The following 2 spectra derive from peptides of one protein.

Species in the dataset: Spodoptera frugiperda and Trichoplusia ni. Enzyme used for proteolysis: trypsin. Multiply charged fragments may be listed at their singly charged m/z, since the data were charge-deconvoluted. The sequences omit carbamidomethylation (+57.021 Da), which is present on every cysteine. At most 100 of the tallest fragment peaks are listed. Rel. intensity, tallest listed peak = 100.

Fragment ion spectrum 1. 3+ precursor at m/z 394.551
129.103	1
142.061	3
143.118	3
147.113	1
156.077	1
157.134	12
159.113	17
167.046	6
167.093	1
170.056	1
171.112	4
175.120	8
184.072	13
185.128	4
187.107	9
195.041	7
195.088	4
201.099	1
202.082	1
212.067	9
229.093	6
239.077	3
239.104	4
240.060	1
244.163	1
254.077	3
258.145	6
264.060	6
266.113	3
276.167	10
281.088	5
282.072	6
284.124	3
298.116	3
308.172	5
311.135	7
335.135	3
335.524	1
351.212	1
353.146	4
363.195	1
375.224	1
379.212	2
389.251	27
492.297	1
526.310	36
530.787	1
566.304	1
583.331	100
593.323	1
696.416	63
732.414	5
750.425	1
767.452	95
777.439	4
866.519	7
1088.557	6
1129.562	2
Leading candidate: NNSVALGHLTR - very strong, 99%
Labelled peaks: y1 = 175.120 | y2 = 276.167 | y3 = 389.251 | y4 = 526.310 | y5 = 583.331 | y6 = 696.416 | y7 = 767.452 | y8 = 866.519 | b2 = 229.093 | y5-NH3 = 566.304 | y7-NH3 = 750.425 | y7-H2O++ = 375.224 | b2-NH3 = 212.067 | b3-H2O = 298.116 | a2 = 201.099 | VA-CO internal = 143.118 | AL-CO internal = 157.134 | SV-CO internal = 159.113 | GH-CO internal = 167.093 | VA internal = 171.112 | NS-H2O internal = 184.072 | AL internal = 185.128 | SV internal = 187.107 | GH internal = 195.088 | NS internal = 202.082 | SVA internal = 258.145 | LGH internal = 308.172

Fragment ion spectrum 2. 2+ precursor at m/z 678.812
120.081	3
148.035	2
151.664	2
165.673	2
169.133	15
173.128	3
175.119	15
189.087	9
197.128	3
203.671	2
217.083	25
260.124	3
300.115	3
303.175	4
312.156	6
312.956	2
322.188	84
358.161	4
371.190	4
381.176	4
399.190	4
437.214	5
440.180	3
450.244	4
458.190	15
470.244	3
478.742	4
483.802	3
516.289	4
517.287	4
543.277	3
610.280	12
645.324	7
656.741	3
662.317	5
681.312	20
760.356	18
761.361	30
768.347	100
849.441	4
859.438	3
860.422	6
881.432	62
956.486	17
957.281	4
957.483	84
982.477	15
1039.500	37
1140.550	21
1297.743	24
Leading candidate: TDTGTISACFGAR - very strong, 99%
Labelled peaks: y1 = 175.119 | y3 = 303.175 | y4 = 450.244 | y5 = 610.280 | y6 = 681.312 | y7 = 768.347 | y8 = 881.432 | y9 = 982.477 | y10 = 1039.500 | y11 = 1140.550 | b2 = 217.083 | b3-H2O = 300.115 | b5-H2O = 458.190 | a2 = 189.087 | TGT internal = 260.124 | Imm-F = 120.081

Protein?
Protein purity of essence (LOC113494523, A0A7E5VK81, Trichoplusia ni).